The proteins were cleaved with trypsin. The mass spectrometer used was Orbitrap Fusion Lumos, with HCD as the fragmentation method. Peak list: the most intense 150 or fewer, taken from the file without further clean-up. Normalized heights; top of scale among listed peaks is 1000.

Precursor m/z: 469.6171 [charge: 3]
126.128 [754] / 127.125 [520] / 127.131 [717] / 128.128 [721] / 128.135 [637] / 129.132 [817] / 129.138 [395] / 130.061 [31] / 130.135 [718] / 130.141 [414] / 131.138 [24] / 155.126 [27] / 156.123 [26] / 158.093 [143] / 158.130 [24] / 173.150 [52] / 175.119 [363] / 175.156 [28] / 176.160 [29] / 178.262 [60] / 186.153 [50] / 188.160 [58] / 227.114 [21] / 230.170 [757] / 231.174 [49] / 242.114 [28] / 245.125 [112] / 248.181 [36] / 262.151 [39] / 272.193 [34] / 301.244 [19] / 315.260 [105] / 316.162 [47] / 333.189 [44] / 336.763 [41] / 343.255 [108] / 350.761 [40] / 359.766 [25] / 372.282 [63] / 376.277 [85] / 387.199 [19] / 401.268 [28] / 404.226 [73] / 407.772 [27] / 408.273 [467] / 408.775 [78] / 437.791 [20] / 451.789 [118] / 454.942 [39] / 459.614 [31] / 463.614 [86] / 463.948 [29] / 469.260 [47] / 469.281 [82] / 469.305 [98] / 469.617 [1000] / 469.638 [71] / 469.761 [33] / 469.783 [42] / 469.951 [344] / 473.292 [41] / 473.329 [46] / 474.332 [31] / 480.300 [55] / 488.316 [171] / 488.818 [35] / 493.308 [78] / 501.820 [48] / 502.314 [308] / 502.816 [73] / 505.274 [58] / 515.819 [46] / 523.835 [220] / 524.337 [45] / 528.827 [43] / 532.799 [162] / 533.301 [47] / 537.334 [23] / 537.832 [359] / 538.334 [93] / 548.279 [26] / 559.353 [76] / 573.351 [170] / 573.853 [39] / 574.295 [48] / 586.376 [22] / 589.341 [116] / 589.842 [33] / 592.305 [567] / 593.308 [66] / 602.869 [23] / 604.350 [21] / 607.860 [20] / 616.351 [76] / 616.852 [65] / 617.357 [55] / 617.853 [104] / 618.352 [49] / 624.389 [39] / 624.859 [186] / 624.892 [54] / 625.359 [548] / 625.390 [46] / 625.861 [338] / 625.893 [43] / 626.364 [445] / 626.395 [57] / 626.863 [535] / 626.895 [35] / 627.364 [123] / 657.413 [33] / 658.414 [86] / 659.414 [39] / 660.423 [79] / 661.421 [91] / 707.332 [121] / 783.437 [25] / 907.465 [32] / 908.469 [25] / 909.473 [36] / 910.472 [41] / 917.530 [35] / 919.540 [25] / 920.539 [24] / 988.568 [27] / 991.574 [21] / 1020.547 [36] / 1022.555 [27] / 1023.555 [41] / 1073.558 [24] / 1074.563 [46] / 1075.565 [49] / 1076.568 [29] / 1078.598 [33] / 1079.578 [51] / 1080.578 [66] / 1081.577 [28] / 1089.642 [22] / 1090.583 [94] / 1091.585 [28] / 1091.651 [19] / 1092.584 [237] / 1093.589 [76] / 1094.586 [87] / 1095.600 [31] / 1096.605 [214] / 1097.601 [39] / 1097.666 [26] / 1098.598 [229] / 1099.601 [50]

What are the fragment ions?
p 3+ = 469.617, reporter ion = 129.132, tag ion = 230.170, reporter ion = 126.128, reporter ion = 128.128, reporter ion = 130.135, reporter ion = 127.131, reporter ion = 128.135, y(6) = 592.305, reporter ion = 127.125, b(3) 2+ = 408.273, reporter ion = 130.141, reporter ion = 129.138, y(1) = 175.119, b(6) 2+ = 537.832, b(5) 2+ = 502.314, b(7) 2+ = 573.351, y(8) 2+ = 532.799, y(1)-NH3 = 158.093, y(7) = 707.332, b(4) 2+ = 451.789, y(2)-NH3 = 245.125, b(1) = 343.255, a(1) = 315.260, b(6) 2+ iso1 = 538.334, p-H2O 3+ = 463.614, b(3) 2+ iso1 = 408.775, b(5)-H2O 2+ = 493.308, y(4) = 404.226, b(5) 2+ iso1 = 502.816, y(6) iso1 = 593.308, y(5) = 505.274, tag ion iso1 = 231.174, y(6)-H2O = 574.295, y(8) 2+ iso1 = 533.301, y(3)-NH3 = 316.162, y(3) = 333.189, b(6)-H2O 2+ = 528.827, b(2) 2+ = 350.761, y(2) = 262.151, b(7) 2+ iso1 = 573.853, p-H2O 3+ iso1 = 463.948, reporter ion = 131.138, b(8)-H2O 2+ = 607.860, y(4)-NH3 = 387.199

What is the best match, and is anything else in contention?
(+229.16)-IK(+229.16)DSTAASR
Match probability: 0.99

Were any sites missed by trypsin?
Missed sites: 1, after K2.